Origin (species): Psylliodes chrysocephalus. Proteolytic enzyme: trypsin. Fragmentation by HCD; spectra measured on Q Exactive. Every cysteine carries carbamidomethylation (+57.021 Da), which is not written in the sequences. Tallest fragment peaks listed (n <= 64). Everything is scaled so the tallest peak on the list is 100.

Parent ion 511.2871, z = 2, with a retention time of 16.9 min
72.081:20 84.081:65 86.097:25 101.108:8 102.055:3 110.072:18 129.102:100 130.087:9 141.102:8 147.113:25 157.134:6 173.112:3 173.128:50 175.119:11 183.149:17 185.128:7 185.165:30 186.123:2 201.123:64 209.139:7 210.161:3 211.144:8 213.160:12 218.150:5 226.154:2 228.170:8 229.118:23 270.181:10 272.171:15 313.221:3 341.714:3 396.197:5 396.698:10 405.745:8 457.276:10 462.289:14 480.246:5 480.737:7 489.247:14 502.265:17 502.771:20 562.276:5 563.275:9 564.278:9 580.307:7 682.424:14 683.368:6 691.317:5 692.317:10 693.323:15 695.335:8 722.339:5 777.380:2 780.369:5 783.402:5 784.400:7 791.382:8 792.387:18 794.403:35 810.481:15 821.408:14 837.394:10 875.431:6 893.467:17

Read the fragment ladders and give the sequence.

For precursor m/z 511.2871 and charge 2+: neutral mass 1020.560 Da.

y series, read from the C-terminus, beginning at water plus a proton (19.018):
y1 147.113: +128.095 = K
y2 218.150: +71.037 = A
y ion 580.307: +362.157 = unidentified residues
y ion 695.335: +115.028 = D
y ion 794.403: +99.068 = V
y ion 893.467: +99.064 = V
How far from the last y ion to MH+? 128.10 = K

From these steps alone: KVVD[362.157 Da]AK.

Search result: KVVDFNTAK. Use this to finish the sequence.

362.157 Da is FNT, whose residues add up to 362.159.
The peptide's calculated mass is 1020.560 Da.

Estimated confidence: very high, 99%
Assignments: y1-18 129.102; immonium K-17 84.081; y2-17 201.123; y7 794.403; y1 147.113; immonium V 72.081; precursor-17^2 502.771; y8 893.467; y5-17 563.275; y1-17 130.087; a1 101.108; y6 695.335; b2-17 211.144; b2 228.170; y5 580.307; y2 218.150; b2-18 210.161; y7-17 777.380